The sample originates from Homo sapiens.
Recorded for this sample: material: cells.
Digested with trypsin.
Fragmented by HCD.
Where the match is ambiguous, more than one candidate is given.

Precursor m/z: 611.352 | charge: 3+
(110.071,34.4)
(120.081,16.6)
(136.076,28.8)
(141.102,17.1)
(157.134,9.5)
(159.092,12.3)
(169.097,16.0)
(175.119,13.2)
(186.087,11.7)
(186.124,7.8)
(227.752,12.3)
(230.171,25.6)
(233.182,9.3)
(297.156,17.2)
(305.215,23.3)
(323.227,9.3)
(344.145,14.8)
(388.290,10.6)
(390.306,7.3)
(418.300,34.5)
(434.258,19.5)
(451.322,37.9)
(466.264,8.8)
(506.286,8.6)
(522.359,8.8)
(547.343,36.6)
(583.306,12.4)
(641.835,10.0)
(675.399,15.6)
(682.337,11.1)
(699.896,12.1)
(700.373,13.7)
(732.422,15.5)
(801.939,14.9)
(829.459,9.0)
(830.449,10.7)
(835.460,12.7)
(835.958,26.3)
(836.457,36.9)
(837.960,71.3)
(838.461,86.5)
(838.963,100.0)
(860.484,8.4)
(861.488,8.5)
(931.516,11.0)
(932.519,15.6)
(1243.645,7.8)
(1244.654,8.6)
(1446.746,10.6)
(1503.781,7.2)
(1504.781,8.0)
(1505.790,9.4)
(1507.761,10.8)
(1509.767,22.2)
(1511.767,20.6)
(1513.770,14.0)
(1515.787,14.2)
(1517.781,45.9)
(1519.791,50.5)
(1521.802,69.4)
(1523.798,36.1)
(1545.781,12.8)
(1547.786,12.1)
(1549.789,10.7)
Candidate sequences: {"(tmtpro)-ELGQSLAQEVK(tmtpro) with a sodium ion in place of a proton (+21.982 Da); the site is not settled": 0.40}
Neutral mass: 1831.034 Da
Peaks accounted for: y1 (451.322), b2 (547.343), tag ion (305.215), b1 (434.258), b4 (732.422), y10++ (699.896)